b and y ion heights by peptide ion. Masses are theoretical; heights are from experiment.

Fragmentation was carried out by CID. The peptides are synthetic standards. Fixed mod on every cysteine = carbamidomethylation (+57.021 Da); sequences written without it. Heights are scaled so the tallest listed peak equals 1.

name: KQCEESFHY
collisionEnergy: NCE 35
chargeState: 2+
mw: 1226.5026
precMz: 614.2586
moz: [182.081,257.161,277.124,319.140,338.142,417.191,455.192,466.208,486.182,523.722,546.234,550.211,553.241,675.277,682.283,762.309,811.326,909.377,971.356,1046.436,1099.415]
rel: [0.02,0.03,0.01,0.25,0.01,0.02,0.01,0.05,0.01,1.00,0.05,0.10,0.18,0.08,0.10,0.05,0.08,0.60,0.29,0.03,0.21]
annotation: ["y_1","b_2","y_4^2+","y_2","b_5^2+","b_3","b_7^2+","y_3","y_7^2+","b_8^2+","b_4","y_8^2+","y_4","b_5","y_5","b_6","y_6","b_7","y_7","b_8","y_8"]

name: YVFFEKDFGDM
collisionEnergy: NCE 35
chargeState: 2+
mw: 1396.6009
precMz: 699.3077
moz: [263.139,265.085,322.107,407.710,410.207,421.173,469.175,494.708,538.758,557.276,567.269,568.242,584.202,617.776,624.782,686.318,712.297,814.413,841.340,929.440,988.408,1076.509,1133.530,1135.476,1234.545,1248.557]
rel: [0.40,0.03,0.07,0.01,0.19,0.02,0.10,0.01,0.03,0.09,0.02,0.60,0.04,0.12,0.63,0.14,0.25,0.05,0.34,0.11,0.47,0.24,0.08,1.00,0.04,0.14]
annotation: ["b_2","y_2","y_3","b_6^2+","b_3","y_7^2+","y_4","y_8^2+","b_8^2+","b_4","b_9^2+","y_9^2+","y_5","y_10^2+","b_10^2+","b_5","y_6","b_6","y_7","b_7","y_8","b_8","b_9","y_9","y_10","b_10"]

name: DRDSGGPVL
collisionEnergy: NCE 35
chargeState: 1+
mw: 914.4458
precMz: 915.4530
moz: [272.135,328.223,385.245,387.162,442.266,474.194,529.298,531.216,588.237,644.325,685.290,784.358,800.426]
rel: [0.02,0.02,0.01,0.07,0.01,0.01,0.01,0.02,0.04,0.01,0.01,0.09,1.00]
annotation: ["b_2","y_3","y_4","b_3","y_5","b_4","y_6","b_5","b_6","y_7","b_7","b_8","y_8"]